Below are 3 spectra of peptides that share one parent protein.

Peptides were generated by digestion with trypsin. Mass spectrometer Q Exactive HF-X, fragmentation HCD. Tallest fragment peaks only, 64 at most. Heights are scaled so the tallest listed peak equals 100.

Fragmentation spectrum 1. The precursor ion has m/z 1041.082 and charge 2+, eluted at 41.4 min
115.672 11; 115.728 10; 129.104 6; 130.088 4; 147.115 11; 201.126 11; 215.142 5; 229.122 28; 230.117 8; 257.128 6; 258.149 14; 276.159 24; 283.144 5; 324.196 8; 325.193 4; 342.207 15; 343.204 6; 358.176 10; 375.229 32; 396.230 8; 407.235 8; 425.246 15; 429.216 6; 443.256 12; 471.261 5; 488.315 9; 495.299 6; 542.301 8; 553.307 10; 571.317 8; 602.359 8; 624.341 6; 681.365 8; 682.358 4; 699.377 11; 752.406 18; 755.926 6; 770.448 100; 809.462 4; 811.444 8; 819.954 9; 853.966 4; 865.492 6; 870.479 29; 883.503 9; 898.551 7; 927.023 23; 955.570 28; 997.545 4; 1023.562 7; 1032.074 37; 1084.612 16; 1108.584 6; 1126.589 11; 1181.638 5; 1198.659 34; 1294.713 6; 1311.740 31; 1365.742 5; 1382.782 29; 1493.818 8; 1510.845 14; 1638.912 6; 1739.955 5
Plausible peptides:
- EVLTQQALNEGKPANIVEK	99%
Peak identities: 147.115: y1+ | 276.159: y2+ | 375.229: y3+ | 488.315: y4+ | 602.359: y5+ | 770.448: y7+ | 898.551: y8+ | 955.570: y9+ | 1084.612: y10+ | 1198.659: y11+ | 1311.740: y12+ | 1382.782: y13+ | 1510.845: y14+ | 755.926: y14++ | 1638.912: y15+ | 819.954: y15++ | 1739.955: y16+ | 870.479: y16++ | 927.023: y17++ | 229.122: b2+ | 342.207: b3+ | 443.256: b4+ | 571.317: b5+ | 699.377: b6+ | 883.503: b8+ | 997.545: b9+ | 1126.589: b10+ | 853.966: b16++ | 129.104: y1-H2O+ | 130.088: y1-NH3+ | 258.149: y2-H2O+ | 1181.638: y11-NH3+ | 1294.713: y12-NH3+ | 1493.818: y14-NH3+ | 811.444: y15-NH3++ | 324.196: b3-H2O+ | 425.246: b4-H2O+ | 553.307: b5-H2O+ | 681.365: b6-H2O+ | 752.406: b7-H2O+ | 865.492: b8-H2O+ | 1108.584: b10-H2O+ | 201.126: a2+ | 1032.074: precursor-H2O++ | 215.142: int LT | 230.117: int TQ | 257.128: int QQ | 283.144: int PAN | 325.193: int LTQ-H2O | 343.204: int LTQ | 358.176: int TQQ | 396.230: int PANI | 429.216: int TQQA | 471.261: int LTQQ | 495.299: int PANIV | 624.341: int PANIVE

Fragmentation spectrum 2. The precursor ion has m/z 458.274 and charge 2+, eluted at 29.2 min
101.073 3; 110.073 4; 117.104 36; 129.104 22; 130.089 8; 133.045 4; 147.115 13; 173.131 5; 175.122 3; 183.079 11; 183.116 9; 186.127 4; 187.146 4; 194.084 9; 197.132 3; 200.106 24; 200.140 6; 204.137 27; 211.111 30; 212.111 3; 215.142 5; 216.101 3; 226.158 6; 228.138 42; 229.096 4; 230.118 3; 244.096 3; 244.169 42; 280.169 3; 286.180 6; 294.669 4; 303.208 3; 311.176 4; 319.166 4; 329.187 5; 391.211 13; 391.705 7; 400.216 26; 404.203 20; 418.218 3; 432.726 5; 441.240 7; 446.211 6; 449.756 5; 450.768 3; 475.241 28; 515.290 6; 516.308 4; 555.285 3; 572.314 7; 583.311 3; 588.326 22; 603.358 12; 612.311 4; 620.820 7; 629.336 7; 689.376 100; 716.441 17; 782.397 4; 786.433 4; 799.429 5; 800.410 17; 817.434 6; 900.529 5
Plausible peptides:
- AQISAAQVK	98%
Peak identities: 147.115: y1+ | 603.358: y6+ | 716.441: y7+ | 200.106: b2+ | 129.104: y1-H2O+ | 130.089: y1-NH3+ | 183.079: b2-NH3+ | 449.756: precursor-NH3++ | 101.073: immonium Q
Likely also present: VQTLAC(cam)PK (2+, m/z 458.76): 228.138: b2+ | 244.169: y2+ | 329.187: b3+ | 404.203: y3+ | 475.241: y4+ | 588.326: y5+ | 689.376: y6+ | 817.434: y7+

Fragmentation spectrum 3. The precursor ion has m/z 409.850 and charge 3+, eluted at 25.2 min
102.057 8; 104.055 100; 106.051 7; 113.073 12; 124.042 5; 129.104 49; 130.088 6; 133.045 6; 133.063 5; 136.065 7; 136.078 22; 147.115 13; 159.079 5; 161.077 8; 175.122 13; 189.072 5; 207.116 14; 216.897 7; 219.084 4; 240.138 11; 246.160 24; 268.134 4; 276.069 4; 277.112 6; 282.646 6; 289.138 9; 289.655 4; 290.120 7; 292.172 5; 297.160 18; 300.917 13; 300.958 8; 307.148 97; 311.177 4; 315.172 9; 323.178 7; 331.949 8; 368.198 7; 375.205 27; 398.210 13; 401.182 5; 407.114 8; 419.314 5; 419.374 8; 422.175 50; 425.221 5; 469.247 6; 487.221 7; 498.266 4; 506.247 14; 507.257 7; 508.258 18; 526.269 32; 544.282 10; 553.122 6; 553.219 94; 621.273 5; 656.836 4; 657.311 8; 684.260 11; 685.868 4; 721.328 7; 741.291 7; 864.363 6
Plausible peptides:
- EKTGAGMMDC(cam)K	98%
Peak identities: 147.115: y1+ | 307.148: y2+ | 422.175: y3+ | 553.219: y4+ | 277.112: y4++ | 684.260: y5+ | 741.291: y6+ | 544.282: b6+ | 129.104: y1-H2O+ | 130.088: y1-NH3+ | 289.138: y2-H2O+ | 290.120: y2-NH3+ | 240.138: b2-H2O+ | 398.210: b4-H2O+ | 469.247: b5-H2O+ | 526.269: b6-H2O+ | 657.311: b7-H2O+ | 102.057: a1+ | 159.079: int TG | 161.077: int GM-CO | 189.072: int GM | 276.069: int DC(cam) | 407.114: int MDC(cam) | 104.055: immonium M | 133.045: immonium C(cam)

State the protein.
Elongation factor Ts (tsf, A0A1D2K631, Brochothrix thermosphacta).

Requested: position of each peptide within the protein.
AQISAAQVK (2-10), EKTGAGMMDCK (14-24), EVLTQQALNEGKPANIVEK (208-226).

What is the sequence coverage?
13% of the sequence (39 out of 294 residues).